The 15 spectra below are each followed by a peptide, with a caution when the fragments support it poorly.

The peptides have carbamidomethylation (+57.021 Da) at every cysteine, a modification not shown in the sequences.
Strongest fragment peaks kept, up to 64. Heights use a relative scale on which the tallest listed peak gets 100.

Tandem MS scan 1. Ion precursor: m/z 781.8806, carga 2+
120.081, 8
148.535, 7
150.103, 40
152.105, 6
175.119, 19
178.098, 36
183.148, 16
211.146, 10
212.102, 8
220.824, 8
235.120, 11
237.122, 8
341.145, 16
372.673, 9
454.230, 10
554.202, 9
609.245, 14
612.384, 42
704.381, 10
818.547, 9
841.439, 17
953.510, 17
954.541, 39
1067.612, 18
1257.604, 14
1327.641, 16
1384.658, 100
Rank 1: no confident match

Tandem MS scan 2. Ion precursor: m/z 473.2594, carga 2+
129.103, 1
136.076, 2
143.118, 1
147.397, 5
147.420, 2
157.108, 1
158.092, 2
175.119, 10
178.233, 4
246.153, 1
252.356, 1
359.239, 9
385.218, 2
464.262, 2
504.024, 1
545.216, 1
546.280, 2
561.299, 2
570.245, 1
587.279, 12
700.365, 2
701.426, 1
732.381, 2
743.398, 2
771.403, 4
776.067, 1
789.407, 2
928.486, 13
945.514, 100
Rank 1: RLDSDLAR 85%
Mods: none
Matched intensity: 79%
Peak labels: 157.11: y1-H2O; 158.09: y1-NH3; 175.12: y1; 246.15: y2; 359.24: y3; 385.22: b3; 464.26: prec-H2O 2+; 561.30: y5; 570.25: b5-NH3; 587.28: b5; 700.37: b6; 771.40: b7; 789.41: y7; 945.51: prec

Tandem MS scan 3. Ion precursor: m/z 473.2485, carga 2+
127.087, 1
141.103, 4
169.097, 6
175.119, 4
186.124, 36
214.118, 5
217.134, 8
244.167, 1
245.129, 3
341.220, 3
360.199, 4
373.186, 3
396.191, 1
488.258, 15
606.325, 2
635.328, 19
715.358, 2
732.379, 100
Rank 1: NVPFQANR 95%
Mods: none
Matched intensity: 91%
Peak labels: 175.12: y1; 186.12: a2; 214.12: b2; 217.13: int. PF-CO; 245.13: int. PF; 360.20: y3; 373.19: int. PFQ; 488.26: y4; 635.33: y5; 715.36: y6-NH3; 732.38: y6

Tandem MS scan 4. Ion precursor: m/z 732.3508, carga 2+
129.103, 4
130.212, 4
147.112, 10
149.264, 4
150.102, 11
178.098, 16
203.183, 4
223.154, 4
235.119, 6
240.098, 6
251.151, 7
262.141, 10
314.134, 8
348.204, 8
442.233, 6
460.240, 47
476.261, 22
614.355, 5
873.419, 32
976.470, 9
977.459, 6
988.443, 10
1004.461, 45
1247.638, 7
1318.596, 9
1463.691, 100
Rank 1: unknown

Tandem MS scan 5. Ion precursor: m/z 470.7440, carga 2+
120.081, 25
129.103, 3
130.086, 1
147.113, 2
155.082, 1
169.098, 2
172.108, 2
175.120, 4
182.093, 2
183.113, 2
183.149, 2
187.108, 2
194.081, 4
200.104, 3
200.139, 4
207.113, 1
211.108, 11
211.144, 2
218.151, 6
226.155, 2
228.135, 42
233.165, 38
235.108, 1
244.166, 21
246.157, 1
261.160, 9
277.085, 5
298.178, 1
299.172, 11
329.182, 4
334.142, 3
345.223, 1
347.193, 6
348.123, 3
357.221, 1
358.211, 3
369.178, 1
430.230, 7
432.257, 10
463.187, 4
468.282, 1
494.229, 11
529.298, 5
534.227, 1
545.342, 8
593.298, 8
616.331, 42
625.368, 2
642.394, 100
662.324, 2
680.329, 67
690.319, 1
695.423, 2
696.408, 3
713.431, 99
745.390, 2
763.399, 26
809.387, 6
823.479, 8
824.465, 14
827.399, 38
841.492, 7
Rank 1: IFSVM[+15.9949]EAK 99%
Mods: oxidation on M5
Matched intensity: 45%
Protein match: histidine--tRNA ligase (LOC113508450, A0A7E5X2A1)
Peak labels: 120.08: imm. F; 129.10: y1-H2O; 130.09: y1-NH3; 147.11: y1; 200.14: y2-H2O; 218.15: y2; 233.17: a2; 261.16: b2; 329.18: y3-H2O; 334.14: int. SVM[+15.9949]; 347.19: y3; 348.12: int. M[+15.9949]EA; 430.23: y4-CH4SO; 463.19: int. SVM[+15.9949]E; 494.23: y4; 529.30: y5-CH4SO; 593.30: y5; 616.33: y6-CH4SO; 662.32: y6-H2O; 680.33: y6; 763.40: y7-CH4SO; 809.39: y7-H2O; 827.40: y7

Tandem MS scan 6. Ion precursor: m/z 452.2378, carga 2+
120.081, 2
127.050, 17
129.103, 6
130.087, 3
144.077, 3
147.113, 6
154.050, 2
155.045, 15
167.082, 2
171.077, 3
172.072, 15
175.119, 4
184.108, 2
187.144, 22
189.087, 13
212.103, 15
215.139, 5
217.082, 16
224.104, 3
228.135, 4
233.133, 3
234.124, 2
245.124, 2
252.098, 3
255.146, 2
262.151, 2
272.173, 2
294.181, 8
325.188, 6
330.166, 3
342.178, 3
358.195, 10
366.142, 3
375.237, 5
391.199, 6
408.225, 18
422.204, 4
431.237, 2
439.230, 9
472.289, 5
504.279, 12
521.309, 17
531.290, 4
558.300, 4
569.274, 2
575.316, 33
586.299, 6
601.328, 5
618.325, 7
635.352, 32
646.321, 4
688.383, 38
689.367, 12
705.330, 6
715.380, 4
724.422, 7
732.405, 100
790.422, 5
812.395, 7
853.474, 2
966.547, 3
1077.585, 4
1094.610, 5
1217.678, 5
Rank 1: GNPNINFK 98%
Mods: none
Matched intensity: 54%
Protein match: Regucalcin (LOC113500261, A0A7E5W7X7)
Peak labels: 120.08: imm. F; 129.10: y1-H2O; 130.09: y1-NH3; 144.08: a2; 147.11: y1; 155.05: b2-NH3; 172.07: b2; 184.11: int. NP-CO; 212.10: int. NP; 228.14: int. NI; 252.10: b3-NH3; 294.18: y2; 325.19: int. PNI; 342.18: int. NIN; 358.20: y6-NH3 2+; 366.14: b4-NH3; 391.20: y3-NH3; 408.23: y3; 439.23: int. NPNI; 504.28: y4-NH3; 521.31: y4; 586.30: int. PNINF; 618.33: y5-NH3; 635.35: y5; 715.38: y6-NH3; 732.41: y6

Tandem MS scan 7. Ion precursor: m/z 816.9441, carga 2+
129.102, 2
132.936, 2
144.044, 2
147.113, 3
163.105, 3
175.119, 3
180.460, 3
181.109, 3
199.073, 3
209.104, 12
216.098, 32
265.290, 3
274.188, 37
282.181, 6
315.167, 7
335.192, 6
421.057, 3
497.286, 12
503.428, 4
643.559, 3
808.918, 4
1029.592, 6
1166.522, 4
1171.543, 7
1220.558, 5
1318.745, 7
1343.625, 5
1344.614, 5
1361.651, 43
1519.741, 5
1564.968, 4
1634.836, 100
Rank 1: TNVTSTNGPITIVTSK 90%
Mods: none
Matched intensity: 17%
Protein match: Ribosome biogenesis protein BMS1 homolog (LOC113500257, A0A7E5W8F9)
Peak labels: 129.10: y1-H2O; 147.11: y1; 199.07: b2-NH3; 216.10: b2; 315.17: b3; 335.19: y3; 1029.59: y10

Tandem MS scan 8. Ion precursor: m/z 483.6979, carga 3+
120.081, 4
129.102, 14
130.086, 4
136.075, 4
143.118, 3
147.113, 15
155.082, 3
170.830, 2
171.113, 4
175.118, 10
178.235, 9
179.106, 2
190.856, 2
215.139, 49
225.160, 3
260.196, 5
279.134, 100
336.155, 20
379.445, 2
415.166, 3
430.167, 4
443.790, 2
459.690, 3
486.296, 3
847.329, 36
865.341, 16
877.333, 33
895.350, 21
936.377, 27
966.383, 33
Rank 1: unassigned

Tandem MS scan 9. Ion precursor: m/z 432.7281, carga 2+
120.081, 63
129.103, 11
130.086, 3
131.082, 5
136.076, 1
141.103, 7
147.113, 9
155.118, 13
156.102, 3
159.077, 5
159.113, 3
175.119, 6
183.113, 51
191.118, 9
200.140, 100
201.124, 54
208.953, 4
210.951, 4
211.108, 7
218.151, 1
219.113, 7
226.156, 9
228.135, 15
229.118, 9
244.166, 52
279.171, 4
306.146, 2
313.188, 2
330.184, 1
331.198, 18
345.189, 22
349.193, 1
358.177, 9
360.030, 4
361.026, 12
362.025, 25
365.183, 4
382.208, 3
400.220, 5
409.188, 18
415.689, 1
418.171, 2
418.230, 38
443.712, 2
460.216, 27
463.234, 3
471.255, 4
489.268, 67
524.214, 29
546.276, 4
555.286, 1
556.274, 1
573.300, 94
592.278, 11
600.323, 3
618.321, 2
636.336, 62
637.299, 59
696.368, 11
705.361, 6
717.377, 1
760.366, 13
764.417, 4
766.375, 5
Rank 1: EVFASSPK 98%
Mods: none
Matched intensity: 41%
Peak labels: 120.08: imm. F; 129.10: y1-H2O; 130.09: y1-NH3; 147.11: y1; 201.12: a2; 211.11: b2-H2O; 226.16: y2-H2O; 229.12: b2; 244.17: y2; 306.15: int. FAS; 313.19: y3-H2O; 331.20: y3; 358.18: b3-H2O; 400.22: y4-H2O; 418.23: y4; 471.26: y5-H2O; 489.27: y5; 618.32: y6-H2O; 636.34: y6

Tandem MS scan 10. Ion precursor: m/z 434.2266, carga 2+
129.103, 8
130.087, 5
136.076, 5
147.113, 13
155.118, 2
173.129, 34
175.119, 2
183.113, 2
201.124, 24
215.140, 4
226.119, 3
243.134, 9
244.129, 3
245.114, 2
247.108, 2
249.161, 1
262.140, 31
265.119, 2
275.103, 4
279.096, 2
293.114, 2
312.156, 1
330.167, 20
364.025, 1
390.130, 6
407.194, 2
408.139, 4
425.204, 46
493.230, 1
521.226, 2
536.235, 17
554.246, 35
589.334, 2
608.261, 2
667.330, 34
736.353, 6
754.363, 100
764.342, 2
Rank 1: ISIEYDK 98%
Mods: none
Matched intensity: 96%
Protein match: Protein claret segregational-like (LOC113506225, A0A7E5WVL1)
Peak labels: 129.10: y1-H2O; 130.09: y1-NH3; 136.08: imm. Y; 147.11: y1; 173.13: a2; 183.11: b2-H2O; 201.12: b2; 215.14: int. IE-CO; 243.13: int. IE; 244.13: y2-H2O; 245.11: y2-NH3; 262.14: y2; 265.12: int. EY-CO; 275.10: int. EY-H2O; 279.10: int. YD; 293.11: int. EY; 312.16: int. SIE-H2O; 330.17: int. SIE; 390.13: int. EYD-H2O; 407.19: y3-H2O; 408.14: int. EYD; 425.20: y3; 493.23: int. SIEY; 521.23: int. IEYD; 536.24: y4-H2O; 554.25: y4; 667.33: y5; 736.35: y6-H2O; 754.36: y6

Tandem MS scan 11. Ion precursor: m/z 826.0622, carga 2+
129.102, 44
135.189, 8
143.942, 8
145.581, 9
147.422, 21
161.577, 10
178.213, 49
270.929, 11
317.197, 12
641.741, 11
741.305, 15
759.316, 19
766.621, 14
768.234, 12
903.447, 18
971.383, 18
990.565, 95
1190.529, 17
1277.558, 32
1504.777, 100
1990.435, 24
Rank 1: unassigned

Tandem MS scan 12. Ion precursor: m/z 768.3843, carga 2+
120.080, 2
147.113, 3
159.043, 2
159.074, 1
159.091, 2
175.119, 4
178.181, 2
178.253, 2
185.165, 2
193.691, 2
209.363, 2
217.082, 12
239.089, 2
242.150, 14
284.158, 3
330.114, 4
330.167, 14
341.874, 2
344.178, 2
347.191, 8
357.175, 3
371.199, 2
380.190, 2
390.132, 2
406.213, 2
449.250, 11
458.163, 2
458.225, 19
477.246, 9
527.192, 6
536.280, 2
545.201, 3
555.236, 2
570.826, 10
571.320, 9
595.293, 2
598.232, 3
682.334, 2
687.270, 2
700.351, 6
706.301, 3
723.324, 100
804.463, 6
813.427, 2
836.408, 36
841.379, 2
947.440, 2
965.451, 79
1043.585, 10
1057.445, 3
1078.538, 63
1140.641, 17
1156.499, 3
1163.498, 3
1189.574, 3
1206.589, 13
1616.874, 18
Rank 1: no reliable match

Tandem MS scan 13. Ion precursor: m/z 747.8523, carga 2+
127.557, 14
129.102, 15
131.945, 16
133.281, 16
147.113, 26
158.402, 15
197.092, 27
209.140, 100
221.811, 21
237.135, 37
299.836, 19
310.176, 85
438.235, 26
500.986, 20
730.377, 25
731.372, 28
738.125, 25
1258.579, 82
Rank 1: unknown

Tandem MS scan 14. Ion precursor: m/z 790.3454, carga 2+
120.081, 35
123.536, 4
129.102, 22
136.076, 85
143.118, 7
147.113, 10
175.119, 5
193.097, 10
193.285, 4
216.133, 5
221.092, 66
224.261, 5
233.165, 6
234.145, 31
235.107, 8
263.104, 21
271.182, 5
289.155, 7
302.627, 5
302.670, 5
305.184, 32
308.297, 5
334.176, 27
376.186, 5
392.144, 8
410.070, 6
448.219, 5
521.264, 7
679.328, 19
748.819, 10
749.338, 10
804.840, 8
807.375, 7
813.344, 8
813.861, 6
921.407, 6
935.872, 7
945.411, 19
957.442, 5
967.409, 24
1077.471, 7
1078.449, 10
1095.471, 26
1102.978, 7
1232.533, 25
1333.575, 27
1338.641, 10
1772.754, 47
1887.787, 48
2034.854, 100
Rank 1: unassigned

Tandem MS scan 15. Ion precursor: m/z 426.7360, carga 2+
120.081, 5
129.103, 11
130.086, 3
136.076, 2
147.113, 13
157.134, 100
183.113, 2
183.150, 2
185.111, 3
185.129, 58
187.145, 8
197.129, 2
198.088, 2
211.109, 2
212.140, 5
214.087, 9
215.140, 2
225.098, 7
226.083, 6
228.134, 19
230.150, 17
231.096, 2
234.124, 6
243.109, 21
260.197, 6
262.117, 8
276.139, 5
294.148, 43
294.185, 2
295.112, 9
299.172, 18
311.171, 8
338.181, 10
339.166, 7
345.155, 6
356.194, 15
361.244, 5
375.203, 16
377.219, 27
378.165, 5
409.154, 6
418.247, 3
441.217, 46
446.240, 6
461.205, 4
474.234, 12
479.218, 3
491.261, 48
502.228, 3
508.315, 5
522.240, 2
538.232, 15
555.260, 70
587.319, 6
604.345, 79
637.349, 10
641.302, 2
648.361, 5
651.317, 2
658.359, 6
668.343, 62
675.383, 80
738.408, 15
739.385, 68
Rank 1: LAINFM[+15.9949]K 98%
Mods: oxidation on M6
Matched intensity: 80%
Protein match: Endoplasmic reticulum resident protein 29 (LOC113493769, A0A7E5VHB1)
Peak labels: 120.08: imm. F; 129.10: y1-H2O; 130.09: y1-NH3; 147.11: y1; 157.13: a2; 185.13: b2; 228.13: int. IN; 230.15: y2-CH4SO; 234.12: int. NF-CO; 262.12: int. NF; 276.14: y2-H2O; 294.15: y2; 295.11: int. FM[+15.9949]; 299.17: int. AIN; 375.20: int. INF; 377.22: y3-CH4SO; 409.15: int. NFM[+15.9949]; 441.22: y3; 446.24: int. AINF; 491.26: y4-CH4SO; 522.24: int. INFM[+15.9949]; 538.23: y4-NH3; 555.26: y4; 604.35: y5-CH4SO; 651.32: y5-NH3; 668.34: y5; 675.38: y6-CH4SO; 739.39: y6

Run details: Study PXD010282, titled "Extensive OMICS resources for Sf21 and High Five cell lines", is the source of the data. The study's record names Spodoptera frugiperda and Trichoplusia ni. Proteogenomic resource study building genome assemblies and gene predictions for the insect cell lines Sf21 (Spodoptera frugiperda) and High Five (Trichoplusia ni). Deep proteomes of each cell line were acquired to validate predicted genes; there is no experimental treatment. The proteins had been digested by trypsin. Charge deconvolution was applied to those fragments whose charge was readable.